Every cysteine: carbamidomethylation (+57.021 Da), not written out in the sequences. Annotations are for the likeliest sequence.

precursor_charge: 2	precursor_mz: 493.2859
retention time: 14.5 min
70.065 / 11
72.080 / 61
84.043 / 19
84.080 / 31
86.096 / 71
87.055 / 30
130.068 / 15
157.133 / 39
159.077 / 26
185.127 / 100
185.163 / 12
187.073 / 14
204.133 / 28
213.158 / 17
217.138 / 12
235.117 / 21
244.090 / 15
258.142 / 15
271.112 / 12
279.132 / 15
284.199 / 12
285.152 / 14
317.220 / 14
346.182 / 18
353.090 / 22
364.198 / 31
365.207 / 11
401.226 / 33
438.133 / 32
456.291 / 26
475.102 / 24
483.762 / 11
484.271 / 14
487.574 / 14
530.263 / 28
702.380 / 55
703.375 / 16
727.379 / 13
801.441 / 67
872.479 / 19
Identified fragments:
mz,ion
204.13,y2
317.22,y3
702.38,y7
801.44,y8
401.23,y8(2+)
872.48,y9
185.13,b2
284.20,b3
157.13,a2
285.15,internal VAN
72.08,imm(V)
84.04,imm(E-H2O)
84.08,imm(K-NH3)
86.10,imm(L/I)
87.06,imm(N)
Sequence: LAVANAELGK
ID confidence: 99%
PTMs: none
Elemental formula: C43H76N12O14
Calculated monoisotopic mass: 984.5604 Da
Intensity explained: 57%
Bond coverage: 5 of 9
Protein: Dynein axonemal heavy chain 8 (DNAH8, F6XL90)
Protein positions: 3533-3542
Protein's organism: Equus caballus
Stretches of unproven order: A4-E7, G9-K10

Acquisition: Sample species: Equus caballus. The sample: material: spermatozoa; method: reversed-phase UHPLC, positive ESI, Q-TOF, auto MS/MS, label-free. Protein cleavage by trypsin. Fragmentation by CID.